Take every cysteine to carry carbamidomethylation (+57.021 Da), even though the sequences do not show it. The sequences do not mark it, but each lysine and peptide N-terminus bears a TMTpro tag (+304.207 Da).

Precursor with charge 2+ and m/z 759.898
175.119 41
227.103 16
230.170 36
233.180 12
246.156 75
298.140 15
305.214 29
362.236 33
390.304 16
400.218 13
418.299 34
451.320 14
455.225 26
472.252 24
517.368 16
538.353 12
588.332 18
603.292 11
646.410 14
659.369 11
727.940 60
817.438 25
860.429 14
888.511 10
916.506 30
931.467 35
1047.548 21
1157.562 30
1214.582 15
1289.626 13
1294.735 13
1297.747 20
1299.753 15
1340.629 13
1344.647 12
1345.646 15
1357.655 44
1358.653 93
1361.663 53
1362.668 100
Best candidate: GPEATGVMPEAR
Estimated probability: 99%
Modified residues: only the fixed ones; Share of listed intensity explained: 41%; From protein: EH domain-binding protein 1-like protein 1 (EHBP1L1, Q8N3D4); Location: 439-450; Observed mass: 1517.781 Da; Residues whose order the peaks leave open: P2-E3, T5-G6, P9-E10
Assigned peaks:
175.119 41 y1+
227.103 16 ?
230.170 36 ?
233.180 12 ?
246.156 75 y2+
298.140 15 internal PEA
305.214 29 cleaved tag
362.236 33 b1+
390.304 16 ?
400.218 13 ?
418.299 34 ?
451.320 14 ?
455.225 26 y4-NH3+
472.252 24 y4+
517.368 16 ?
538.353 12 ?
588.332 18 b3+
603.292 11 y5+
646.410 14 ?
659.369 11 b4+
727.940 60 ?
817.438 25 b6+
860.429 14 y8+
888.511 10 a7+
916.506 30 b7+
931.467 35 y9+
1047.548 21 b8+
1157.562 30 y11+
1214.582 15 ?
1289.626 13 ?
1294.735 13 ?
1297.747 20 ?
1299.753 15 ?
1340.629 13 ?
1344.647 12 ?
1345.646 15 ?
1357.655 44 ?
1358.653 93 ?
1361.663 53 ?
1362.668 100 ?

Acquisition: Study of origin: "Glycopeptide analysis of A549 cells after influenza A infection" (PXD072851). Cells lysed in strong lysis buffer, trypsin digestion, TMT labelling, glycopeptide enrichment with phenylboronic acid beads (glyco proteome), off-line pre-fractionation, nano-LC-MS/MS on Orbitrap (Q Exactive Plus / Exploris 480). Experimental condition: organism: Homo sapiens; influenza A virus; strain: A549; material: cells; fraction: F14. Peptides were produced with trypsin as the protease. Fragmentation | HCD.